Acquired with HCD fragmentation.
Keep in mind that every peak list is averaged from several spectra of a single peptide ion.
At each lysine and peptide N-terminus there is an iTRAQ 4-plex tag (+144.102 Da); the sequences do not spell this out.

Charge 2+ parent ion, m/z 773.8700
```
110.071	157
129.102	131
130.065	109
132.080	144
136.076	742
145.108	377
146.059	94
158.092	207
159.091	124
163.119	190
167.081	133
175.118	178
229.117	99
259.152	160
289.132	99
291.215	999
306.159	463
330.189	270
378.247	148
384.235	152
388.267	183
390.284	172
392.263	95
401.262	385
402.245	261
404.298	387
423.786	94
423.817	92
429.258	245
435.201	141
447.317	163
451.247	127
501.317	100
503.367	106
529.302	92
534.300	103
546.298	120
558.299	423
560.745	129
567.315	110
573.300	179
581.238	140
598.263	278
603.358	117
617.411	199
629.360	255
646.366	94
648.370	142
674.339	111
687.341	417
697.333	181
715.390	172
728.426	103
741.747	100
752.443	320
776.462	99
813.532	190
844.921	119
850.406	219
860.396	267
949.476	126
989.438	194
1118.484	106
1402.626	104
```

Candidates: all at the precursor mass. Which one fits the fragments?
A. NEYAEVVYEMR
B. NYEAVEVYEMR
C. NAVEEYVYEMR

It is C, NAVEEYVYEMR.

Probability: 99%
Explained peaks: 136.076 imm Y, 145.108 cleaved tag, 158.092 y1-NH3, 175.118 y1, 229.117 int. VE, 259.152 b1, 289.132 y2-NH3, 306.159 y2, 330.189 b2, 401.262 a3, 429.258 b3, 435.201 y3, 558.299 b4, 581.238 y4-NH3, 598.263 y4, 687.341 b5, 697.333 y5, 850.406 b6, 860.396 y6, 949.476 b7, 989.438 y7, 1118.484 y8